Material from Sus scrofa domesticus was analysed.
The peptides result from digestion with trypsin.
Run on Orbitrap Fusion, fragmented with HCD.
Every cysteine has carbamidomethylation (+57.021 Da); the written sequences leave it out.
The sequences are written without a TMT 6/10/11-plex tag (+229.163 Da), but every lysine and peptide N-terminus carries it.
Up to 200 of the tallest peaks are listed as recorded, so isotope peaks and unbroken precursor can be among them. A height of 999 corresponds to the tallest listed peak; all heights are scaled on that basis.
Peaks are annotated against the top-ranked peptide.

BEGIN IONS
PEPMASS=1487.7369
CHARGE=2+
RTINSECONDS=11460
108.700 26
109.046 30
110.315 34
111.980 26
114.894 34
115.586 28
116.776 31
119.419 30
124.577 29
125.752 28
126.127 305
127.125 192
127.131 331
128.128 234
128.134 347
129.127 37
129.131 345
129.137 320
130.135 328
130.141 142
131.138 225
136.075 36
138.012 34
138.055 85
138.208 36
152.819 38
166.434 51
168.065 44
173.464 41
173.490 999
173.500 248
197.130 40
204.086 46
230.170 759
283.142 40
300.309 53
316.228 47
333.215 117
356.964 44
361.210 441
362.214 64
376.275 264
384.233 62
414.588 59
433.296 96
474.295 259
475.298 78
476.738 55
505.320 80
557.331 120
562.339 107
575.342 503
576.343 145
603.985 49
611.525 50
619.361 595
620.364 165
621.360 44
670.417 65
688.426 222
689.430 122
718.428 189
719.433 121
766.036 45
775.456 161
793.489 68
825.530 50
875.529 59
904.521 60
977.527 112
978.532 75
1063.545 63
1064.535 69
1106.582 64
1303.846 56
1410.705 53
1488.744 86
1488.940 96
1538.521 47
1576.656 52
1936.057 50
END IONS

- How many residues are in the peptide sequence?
  Peptide length = 23 residues.

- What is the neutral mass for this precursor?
  Multiplying (m/z − 1.00728) by 2 gives a neutral mass of 2973.459 Da.

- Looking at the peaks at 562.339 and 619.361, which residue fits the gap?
  A residue mass of 57.021, that of glycine (G), matches the observed gap of 57.022.

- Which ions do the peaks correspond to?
  376.275 y1 +K
505.320 y2 +E
562.339 y3 +G
619.361 y4 +G
718.428 y5 +V
977.527 y7 +CV
361.210 b1 +M
474.295 b2 +L
575.342 b3 +T
688.426 b4 +I
775.456 b5 +S
1063.545 b7 +QC
557.331 b3-H2O
670.417 b4-H2O
333.215 a1
136.075 Y immonium
230.170 tag ion
126.127 reporter
127.125 reporter
127.131 reporter
128.128 reporter
128.134 reporter
129.127 reporter
129.131 reporter
129.137 reporter
130.135 reporter
130.141 reporter
131.138 reporter
362.214 b1 isotope
475.298 b2 isotope
576.343 b3 isotope
620.364 y4 isotope
689.430 b4 isotope
719.433 y5 isotope
978.532 y7 isotope

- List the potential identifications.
  MLTISQCSLADDAAYQCVVGGEK
P(correct): 0.99
Runners-up: none

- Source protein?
  Myosin-binding protein C, cardiac-type (A0A8D1JYK6), residues 575 to 597; number of other genes with the same peptide: 28.

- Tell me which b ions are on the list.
  b1, b2, b3, b4, b5 and b7.